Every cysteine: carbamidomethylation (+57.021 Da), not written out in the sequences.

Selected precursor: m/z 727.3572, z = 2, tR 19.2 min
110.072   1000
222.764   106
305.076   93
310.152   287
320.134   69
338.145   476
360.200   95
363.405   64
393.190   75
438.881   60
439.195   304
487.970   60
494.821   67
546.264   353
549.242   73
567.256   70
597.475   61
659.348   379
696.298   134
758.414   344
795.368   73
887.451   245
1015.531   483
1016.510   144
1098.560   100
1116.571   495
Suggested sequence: (fo)-ATHTQEVLGEQGR, strong
Modifications: formylation on the N-terminus
Formula: C59H96N20O23
Precursor mass error: +2.8 ppm
Matched intensity: 87%
Annotation: immonium H 110.072 | a3 310.152 | b3-H2O 320.134 | b3 338.145 | y3 360.200 | b4 439.195 | y5 546.264 | b5-H2O 549.242 | b5 567.256 | y6 659.348 | b6 696.298 | y7 758.414 | b7 795.368 | y8 887.451 | y9 1015.531 | y10-H2O 1098.560 | y10 1116.571

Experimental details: The biological material was derived from Sordaria macrospora. Conditions of this sample: genotype: wild type; medium: SWG medium. The proteins underwent trypsin digestion. Fragment spectra were generated by HCD and measured on Q Exactive HF.